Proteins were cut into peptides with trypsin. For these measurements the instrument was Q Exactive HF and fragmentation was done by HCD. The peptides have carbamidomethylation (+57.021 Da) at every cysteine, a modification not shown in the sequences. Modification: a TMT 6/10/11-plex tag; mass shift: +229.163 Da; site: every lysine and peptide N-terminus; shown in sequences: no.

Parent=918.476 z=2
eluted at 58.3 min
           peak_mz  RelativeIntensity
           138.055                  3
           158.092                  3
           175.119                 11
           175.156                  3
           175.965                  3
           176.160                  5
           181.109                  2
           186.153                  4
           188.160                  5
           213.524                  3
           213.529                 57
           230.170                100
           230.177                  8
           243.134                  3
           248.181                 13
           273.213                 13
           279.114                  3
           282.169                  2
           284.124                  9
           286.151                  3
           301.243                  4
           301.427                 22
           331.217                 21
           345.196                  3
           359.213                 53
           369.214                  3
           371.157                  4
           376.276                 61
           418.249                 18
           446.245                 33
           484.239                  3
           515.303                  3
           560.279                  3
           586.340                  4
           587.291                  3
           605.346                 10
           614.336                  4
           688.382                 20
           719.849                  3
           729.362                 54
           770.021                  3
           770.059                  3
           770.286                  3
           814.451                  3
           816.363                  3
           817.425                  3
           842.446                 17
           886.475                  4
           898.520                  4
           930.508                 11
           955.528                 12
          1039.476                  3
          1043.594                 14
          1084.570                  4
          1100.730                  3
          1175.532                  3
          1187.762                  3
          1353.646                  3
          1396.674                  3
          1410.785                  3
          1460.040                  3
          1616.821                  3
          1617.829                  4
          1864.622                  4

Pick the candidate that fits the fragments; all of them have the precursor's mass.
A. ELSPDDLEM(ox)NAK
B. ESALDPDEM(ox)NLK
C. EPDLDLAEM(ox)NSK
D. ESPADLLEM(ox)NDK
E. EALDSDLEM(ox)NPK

D. Matched b and y ions per candidate: 2 for A, 4 for B, 2 for C, 9 for D and 2 for E.

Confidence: very high, 99%
Assignments: 230.170 whole tag, 376.276 y1, 729.362 b5, 359.213 b1, 446.245 b2, 331.217 a1, 688.382 y4-CH4SO, 418.249 a2, 842.446 b6, 1043.594 y7-CH4SO, 955.528 b7, 930.508 y6-CH4SO, 605.346 y3, 284.124 internal PAD, 586.340 a4, 1084.570 b8, 371.157 internal SPAD, 886.475 prec-CH4SO++, 614.336 b4, 515.303 a3, 817.425 y5-CH4SO, 1396.674 b11-CH4SO, 814.451 a6, 243.134 internal LE